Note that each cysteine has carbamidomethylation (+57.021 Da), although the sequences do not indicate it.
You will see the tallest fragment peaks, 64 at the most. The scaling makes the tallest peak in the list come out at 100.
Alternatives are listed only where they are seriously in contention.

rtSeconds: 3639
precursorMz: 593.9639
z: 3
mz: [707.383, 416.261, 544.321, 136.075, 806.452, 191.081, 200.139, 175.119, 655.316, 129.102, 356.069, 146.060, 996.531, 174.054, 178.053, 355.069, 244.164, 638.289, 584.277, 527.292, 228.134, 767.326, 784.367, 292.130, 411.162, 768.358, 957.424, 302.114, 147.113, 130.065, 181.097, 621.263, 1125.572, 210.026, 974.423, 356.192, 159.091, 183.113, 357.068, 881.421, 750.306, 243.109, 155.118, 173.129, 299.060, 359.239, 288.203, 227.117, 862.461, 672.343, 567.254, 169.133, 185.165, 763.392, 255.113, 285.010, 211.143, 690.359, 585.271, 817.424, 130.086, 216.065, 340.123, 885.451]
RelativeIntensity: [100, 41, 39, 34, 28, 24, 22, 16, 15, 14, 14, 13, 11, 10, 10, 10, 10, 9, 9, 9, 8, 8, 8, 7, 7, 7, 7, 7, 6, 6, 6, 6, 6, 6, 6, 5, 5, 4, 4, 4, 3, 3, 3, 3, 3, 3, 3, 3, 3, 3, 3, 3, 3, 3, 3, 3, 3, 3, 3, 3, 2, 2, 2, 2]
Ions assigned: y1 (175.119), y2 (288.203), y3 (359.239), y4 (416.261), y5 (544.321), y6 (707.383), y7 (806.452), y8 (996.531), y9 (1125.572), b2 (228.134), b3 (356.192), b5 (584.277), b6 (655.316), b7 (784.367), b8 (974.423), y5-NH3 (527.292), y6-NH3 (690.359), y13-NH3++ (768.358), b5-NH3 (567.254), b6-NH3 (638.289), b7-NH3 (767.326), a2 (200.139), int QN (243.109), int YQ (292.130), imm(Y) (136.075), imm(W) (159.091)
Rank 1: NLQNNAEW(kyn)VYQGAIR [90%]
Chemical formula: C77H118N24O25; Precursor mass error: -0.1 ppm; Bond coverage: 12 of 14; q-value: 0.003; Neutral mass: 1778.870 Da

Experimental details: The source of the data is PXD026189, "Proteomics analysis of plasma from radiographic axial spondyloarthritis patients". The sample under study is from Homo sapiens. Plasma depleted of six abundant proteins (Hu6 affinity cartridge), short SDS-PAGE migration, single band excised, trypsin digestion, label-free LC-MS/MS on Q Exactive HF. Recorded for this sample: material: depleted plasma; treatment: adalimumab; clinical group: axial spondyloarthritis, non-responder. The digestion used trypsin. Analysis was carried out on Q Exactive HF.